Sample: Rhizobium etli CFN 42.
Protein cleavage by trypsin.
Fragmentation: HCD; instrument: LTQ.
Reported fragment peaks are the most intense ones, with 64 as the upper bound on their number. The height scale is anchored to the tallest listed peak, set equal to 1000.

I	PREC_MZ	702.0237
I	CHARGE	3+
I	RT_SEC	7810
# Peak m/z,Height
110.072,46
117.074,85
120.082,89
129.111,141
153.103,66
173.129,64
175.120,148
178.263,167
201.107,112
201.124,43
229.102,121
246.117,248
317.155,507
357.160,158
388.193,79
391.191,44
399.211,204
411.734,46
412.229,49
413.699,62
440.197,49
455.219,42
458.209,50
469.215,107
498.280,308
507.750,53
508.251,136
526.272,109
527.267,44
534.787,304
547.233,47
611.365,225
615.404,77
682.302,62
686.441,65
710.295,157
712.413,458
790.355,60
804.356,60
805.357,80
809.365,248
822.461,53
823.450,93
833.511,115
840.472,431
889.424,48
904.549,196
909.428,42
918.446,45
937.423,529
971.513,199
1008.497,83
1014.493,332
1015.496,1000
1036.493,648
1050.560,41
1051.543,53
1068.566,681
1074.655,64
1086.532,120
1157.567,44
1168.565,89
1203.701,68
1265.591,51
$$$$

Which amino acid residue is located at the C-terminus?
The residue is arginine (R).

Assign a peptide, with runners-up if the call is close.
FFDHYVQVPMQTLVSHR
Chance of being right: 0.99

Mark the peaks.
  110.07 Imm-H
  120.08 Imm-F
  175.12 y1
  201.11 internal-PM-CO
  229.10 internal-PM
  357.16 internal-PMQ
  399.21 y3
  411.73 y7-H2O++
  412.23 y7-NH3++
  458.21 internal-PMQT
  469.22 b7++
  498.28 y4
  526.27 y9-NH3++
  534.79 y9++
  547.23 b4
  611.37 y5
  682.30 a5
  710.30 b5
  712.41 y6
  809.37 b6
  822.46 y7-H2O
  823.45 y7-NH3
  840.47 y7
  909.43 a7
  937.42 b7
  971.51 y8
  1008.50 a8
  1036.49 b8
  1050.56 y9-H2O
  1051.54 y9-NH3
  1068.57 y9

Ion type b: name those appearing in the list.
b4, b5, b6, b7 and b8.